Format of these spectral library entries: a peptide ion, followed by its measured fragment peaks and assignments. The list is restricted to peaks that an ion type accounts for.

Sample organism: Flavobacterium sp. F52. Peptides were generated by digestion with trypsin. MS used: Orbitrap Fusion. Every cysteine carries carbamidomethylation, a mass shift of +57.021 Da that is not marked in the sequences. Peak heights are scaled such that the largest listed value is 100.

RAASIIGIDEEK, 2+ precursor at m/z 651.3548
258.148 ... 8% [y2-H2O]
276.157 ... 25% [y2]
286.141 ... 3% [int(GID)]
369.184 ... 4% [b4-NH3]
386.210 ... 5% [b4]
387.186 ... 21% [y3-H2O]
399.222 ... 5% [int(IGID)]
405.197 ... 24% [y3]
449.749 ... 5% [y8-H2O++]
471.303 ... 9% [a5]
499.298 ... 31% [b5]
502.213 ... 6% [y4-H2O]
513.782 ... 12% [b10++]
520.224 ... 36% [y4]
569.298 ... 4% [b11-H2O++]
584.388 ... 26% [a6]
595.353 ... 3% [b6-NH3]
612.380 ... 67% [b6]
633.307 ... 7% [y5]
642.348 ... 49% [prec-H2O++]
642.845 ... 56% [prec-NH3++]
669.401 ... 64% [b7]
690.328 ... 44% [y6]
754.487 ... 41% [a8]
782.482 ... 65% [b8]
803.415 ... 13% [y7]
880.486 ... 4% [b9-NH3]
881.485 ... 4% [b9-NH3 13C]
897.513 ... 100% [b9]
998.562 ... 9% [a10]
1003.529 ... 4% [y9]
1026.554 ... 64% [b10]
1127.606 ... 7% [a11]
1155.600 ... 37% [b11]
Match confidence: confident

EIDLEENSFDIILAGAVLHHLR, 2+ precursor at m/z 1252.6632
288.204 ... 15% [y2]
425.257 ... 42% [y3]
487.201 ... 13% [int(DLEE)]
562.317 ... 64% [y4]
582.273 ... 19% [b5-H2O]
600.296 ... 13% [b5]
774.476 ... 15% [y6]
843.360 ... 26% [b7]
845.504 ... 18% [y7]
888.491 ... 31% [y16++]
902.533 ... 66% [y8]
930.407 ... 35% [b8]
953.029 ... 13% [y17++]
973.579 ... 33% [y9]
1131.610 ... 13% [y20++]
1174.483 ... 11% [b10-H2O]
1243.649 ... 100% [prec-H2O++]
1418.666 ... 12% [b12]
Match confidence: confident

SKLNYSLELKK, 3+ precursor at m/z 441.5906
275.206 ... 30% [y2]
311.207 ... 12% [b3-H2O]
356.218 ... 12% [int(LEL)]
370.281 ... 10% [y3-H2O]
388.289 ... 14% [y3]
426.233 ... 26% [b4-NH3]
499.322 ... 32% [y4-H2O]
517.329 ... 100% [y4]
554.324 ... 10% [y9++]
588.307 ... 15% [b5-H2O]
589.300 ... 21% [b5-NH3]
606.322 ... 22% [b5]
630.411 ... 56% [y5]
693.348 ... 14% [b6]
717.445 ... 46% [y6]
806.444 ... 10% [b7]
880.515 ... 10% [y7]
Match confidence: confident